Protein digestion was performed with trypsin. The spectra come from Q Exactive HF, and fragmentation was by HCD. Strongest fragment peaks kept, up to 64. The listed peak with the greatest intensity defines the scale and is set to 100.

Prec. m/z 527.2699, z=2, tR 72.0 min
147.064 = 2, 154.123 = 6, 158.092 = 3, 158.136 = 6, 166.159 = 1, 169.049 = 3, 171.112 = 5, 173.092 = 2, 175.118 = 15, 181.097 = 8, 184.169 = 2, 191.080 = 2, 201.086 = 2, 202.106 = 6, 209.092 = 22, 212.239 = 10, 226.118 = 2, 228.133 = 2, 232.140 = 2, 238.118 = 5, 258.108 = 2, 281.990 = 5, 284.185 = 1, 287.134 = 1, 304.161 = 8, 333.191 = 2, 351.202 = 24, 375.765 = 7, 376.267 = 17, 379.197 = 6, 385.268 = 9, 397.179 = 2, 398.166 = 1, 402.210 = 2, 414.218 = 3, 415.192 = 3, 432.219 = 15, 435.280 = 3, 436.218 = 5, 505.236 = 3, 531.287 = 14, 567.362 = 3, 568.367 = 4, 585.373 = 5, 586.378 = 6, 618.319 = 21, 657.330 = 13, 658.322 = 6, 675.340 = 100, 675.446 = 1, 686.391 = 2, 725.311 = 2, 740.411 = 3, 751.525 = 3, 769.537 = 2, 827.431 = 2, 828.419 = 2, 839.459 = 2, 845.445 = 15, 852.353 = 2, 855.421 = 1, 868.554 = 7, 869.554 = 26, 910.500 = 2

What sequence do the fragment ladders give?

The precursor has m/z 527.2699 and charge 2+, which gives a neutral mass of 1052.525 Da.

Reading from the C-terminal end, the y series starts at water plus a proton (19.018):
y1 175.118: +156.100 = R
y2 304.161: +129.043 = E
y3 432.219: +128.058 = Q
y4 531.287: +99.068 = V
y5 618.319: +87.032 = S
y6 675.340: +57.021 = G
y8 845.445: +170.105 = a gap (could be A + V, or G + L/I, in either order)
Step from the final y ion to the whole peptide (MH+): 208.09 = a gap (could be A + H, in either order)

The b series goes from the N-terminus, and its starting value is a proton (1.007):
b2 209.092: +208.085 = a gap (could be A + H, in either order)
b4 379.197: +170.105 = a gap (could be A + V, or G + L/I, in either order)
b5 436.218: +57.021 = G

Together the steps give <208.085><170.105>GSVQER, with each open stretch written as its mass.

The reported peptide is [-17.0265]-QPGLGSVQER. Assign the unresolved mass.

[-17.0265]-QP weighs 208.085, for the gap of 208.085.
GL weighs 170.106, for the gap of 170.105.
Its calculated mass is 1052.525 Da, and the precursor gives 1052.525.

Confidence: almost certain, 99%
Fragment ions:
  158.092 y1-NH3
  171.112 GL internal
  175.118 y1
  181.097 a2
  191.080 b2-H2O
  209.092 b2
  228.133 VQ internal
  238.118 a3
  258.108 QE internal
  287.134 y2-NH3
  304.161 y2
  351.202 a4
  379.197 b4
  415.192 y3-NH3
  432.219 y3
  436.218 b5
  505.236 b6-H2O
  531.287 y4
  618.319 y5
  657.330 y6-H2O
  675.340 y6
  827.431 y8-H2O
  828.419 y8-NH3
  845.445 y8